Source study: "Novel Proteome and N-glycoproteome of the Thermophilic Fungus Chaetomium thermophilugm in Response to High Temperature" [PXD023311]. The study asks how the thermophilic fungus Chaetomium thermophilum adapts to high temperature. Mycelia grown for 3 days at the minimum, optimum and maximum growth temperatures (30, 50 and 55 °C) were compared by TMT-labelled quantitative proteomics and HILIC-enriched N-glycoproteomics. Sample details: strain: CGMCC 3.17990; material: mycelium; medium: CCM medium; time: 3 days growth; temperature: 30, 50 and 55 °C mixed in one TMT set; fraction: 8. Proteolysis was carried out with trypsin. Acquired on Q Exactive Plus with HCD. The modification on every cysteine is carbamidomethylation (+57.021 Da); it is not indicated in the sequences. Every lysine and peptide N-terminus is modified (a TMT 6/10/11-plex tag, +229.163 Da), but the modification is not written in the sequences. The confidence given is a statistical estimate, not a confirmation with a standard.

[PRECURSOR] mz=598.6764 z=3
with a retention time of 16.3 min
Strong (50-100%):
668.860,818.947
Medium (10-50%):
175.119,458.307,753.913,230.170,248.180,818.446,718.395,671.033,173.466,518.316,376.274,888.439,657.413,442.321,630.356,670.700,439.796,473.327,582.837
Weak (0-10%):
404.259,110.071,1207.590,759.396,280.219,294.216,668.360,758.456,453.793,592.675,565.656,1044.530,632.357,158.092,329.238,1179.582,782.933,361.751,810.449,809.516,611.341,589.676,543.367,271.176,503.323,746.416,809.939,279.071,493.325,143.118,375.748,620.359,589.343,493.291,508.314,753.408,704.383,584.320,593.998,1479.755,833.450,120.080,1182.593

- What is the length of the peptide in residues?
  The peptide has 12 residues.

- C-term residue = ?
  The residue is arginine (R).

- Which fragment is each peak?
  158.092 is y1-NH3, 175.119 is y1, 230.170 is tag ion, 271.176 is y2-NH3, 294.216 is b1²⁺, 375.748 is b2²⁺, 404.259 is b3²⁺, 453.793 is b4²⁺, 458.307 is y4, 518.316 is b5²⁺, 582.837 is b6²⁺, 592.675 is precursor-H2O³⁺, 611.341 is b7²⁺, 630.356 is y6, 668.860 is b8²⁺, 718.395 is b9²⁺, 753.913 is b10²⁺, 759.396 is y7, 810.449 is b11²⁺, 888.439 is y8, 1044.530 is y10, 1207.590 is y11

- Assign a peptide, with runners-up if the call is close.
  KYGVEEGDVALR
Match probability: 0.99